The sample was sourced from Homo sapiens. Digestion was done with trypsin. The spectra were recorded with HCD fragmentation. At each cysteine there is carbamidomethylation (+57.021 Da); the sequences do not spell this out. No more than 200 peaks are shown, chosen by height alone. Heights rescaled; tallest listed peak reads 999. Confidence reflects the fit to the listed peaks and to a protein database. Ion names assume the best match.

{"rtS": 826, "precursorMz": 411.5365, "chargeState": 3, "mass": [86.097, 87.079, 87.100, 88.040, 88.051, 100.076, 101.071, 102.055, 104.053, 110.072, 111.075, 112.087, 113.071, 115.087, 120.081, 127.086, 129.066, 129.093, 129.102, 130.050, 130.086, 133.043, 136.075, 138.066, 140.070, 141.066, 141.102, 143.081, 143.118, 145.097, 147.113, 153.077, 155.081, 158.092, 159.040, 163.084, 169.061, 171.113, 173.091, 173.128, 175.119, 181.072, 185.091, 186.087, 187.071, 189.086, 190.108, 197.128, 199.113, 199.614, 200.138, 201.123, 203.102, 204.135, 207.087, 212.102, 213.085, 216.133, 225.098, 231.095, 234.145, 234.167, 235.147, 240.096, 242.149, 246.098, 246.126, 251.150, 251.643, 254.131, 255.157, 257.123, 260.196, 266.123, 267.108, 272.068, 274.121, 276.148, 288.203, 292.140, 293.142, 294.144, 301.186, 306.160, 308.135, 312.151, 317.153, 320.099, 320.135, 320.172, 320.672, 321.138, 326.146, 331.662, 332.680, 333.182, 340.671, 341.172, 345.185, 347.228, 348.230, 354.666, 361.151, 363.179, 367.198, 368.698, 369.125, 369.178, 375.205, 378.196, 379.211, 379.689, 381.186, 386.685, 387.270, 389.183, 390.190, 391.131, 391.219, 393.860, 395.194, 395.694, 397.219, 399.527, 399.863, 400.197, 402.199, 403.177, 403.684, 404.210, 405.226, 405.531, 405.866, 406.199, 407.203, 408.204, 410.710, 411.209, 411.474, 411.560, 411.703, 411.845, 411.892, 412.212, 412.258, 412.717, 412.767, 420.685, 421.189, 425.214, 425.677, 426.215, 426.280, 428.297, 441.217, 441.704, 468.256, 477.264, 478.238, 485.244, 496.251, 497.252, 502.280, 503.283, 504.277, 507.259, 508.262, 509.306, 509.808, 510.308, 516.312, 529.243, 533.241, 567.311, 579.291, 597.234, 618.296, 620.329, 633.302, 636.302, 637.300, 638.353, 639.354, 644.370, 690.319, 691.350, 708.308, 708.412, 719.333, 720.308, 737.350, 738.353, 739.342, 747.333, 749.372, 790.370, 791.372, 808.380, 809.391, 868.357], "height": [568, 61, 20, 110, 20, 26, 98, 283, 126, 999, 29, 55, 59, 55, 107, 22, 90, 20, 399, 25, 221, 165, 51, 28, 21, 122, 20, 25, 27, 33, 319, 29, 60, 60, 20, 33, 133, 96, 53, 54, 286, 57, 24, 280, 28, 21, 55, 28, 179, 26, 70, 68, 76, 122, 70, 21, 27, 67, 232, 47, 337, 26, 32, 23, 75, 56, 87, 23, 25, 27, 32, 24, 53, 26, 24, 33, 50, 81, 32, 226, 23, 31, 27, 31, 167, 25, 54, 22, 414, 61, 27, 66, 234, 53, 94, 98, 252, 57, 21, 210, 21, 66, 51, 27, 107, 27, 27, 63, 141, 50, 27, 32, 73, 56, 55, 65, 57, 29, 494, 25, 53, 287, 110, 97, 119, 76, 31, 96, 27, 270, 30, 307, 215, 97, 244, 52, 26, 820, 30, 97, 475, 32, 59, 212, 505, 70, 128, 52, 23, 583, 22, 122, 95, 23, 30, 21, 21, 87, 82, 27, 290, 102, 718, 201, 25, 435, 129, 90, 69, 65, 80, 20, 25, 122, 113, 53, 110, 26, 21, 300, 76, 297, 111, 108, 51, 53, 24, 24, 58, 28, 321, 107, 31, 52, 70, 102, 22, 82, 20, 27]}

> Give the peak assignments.
86.097 [imm. L/I], 87.100 [imm. L/I iso1], 102.055 [imm. E], 110.072 [imm. H], 111.075 [imm. H iso1], 129.102 [y1-H2O], 130.086 [y1-NH3], 133.043 [imm. C(cam)], 143.118 [int(VA-CO)], 145.097 [int(AT-CO)], 147.113 [y1], 155.081 [int(AT-H2O)], 171.113 [int(VA)], 173.091 [int(AT)], 173.128 [int(TV-CO)], 189.086 [int(ST)], 201.123 [int(TV)], 203.102 [int(TE-CO)], 207.087 [b2-H2O], 213.085 [int(TE-H2O)], 216.133 [y2-H2O], 225.098 [b2], 231.095 [int(TE)], 234.145 [y2], 235.147 [y2 iso1], 246.126 [int(CL-CO)], 254.131 [y4^2], 274.121 [int(CL)], 308.135 [b3-H2O], 326.146 [b3], 347.228 [y3], 348.230 [y3 iso1], 354.666 [b7-H2O^2], 361.151 [int(CLS)], 369.178 [y6^2], 391.131 [int(TEC)], 395.694 [y7-H2O^2], 397.219 [a4], 405.531 [prec-H2O^3], 405.866 [prec-H2O^3 iso1], 406.199 [prec-H2O^3 iso2], 407.203 [b4-H2O], 408.204 [b4-H2O iso1], 425.214 [b4], 426.215 [b4 iso1], 468.256 [a5], 478.238 [b5-H2O], 496.251 [b5], 497.252 [b5 iso1], 507.259 [y4], 508.262 [y4 iso1], 579.291 [b6-H2O], 618.296 [y5-H2O], 636.302 [y5], 637.300 [y5 iso1], 719.333 [y6-H2O], 737.350 [y6], 738.353 [y6 iso1], 790.370 [y7-H2O], 791.372 [y7-H2O iso1], 808.380 [y7], 809.391 [y7 iso1], 868.357 [b8-H2O]

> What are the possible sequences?
HSTVATECLSK
Confidence: 99%

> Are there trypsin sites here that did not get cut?
It has none.

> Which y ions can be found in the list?
y1, y2, y3, y4, y5, y6 and y7.